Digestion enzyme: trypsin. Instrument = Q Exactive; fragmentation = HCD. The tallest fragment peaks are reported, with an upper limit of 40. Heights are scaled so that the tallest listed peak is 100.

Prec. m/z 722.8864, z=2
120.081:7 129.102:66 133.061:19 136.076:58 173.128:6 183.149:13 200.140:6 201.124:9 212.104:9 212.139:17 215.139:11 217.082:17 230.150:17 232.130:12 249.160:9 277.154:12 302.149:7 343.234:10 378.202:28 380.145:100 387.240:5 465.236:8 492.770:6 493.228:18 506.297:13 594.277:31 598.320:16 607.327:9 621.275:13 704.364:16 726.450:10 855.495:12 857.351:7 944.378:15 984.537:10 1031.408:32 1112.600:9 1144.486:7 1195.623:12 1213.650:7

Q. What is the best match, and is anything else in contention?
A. KLSVANIEEQTVN
Match confidence: 99%

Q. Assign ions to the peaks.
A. 133.06 = y1 | 232.13 = y2 | 492.77 = b9(2+) | 598.32 = b11-H2O(2+) | 607.33 = b11(2+) | 726.45 = b7 | 855.50 = b8 | 984.54 = b9 | 1112.60 = b10 | 1195.62 = b11-H2O | 1213.65 = b11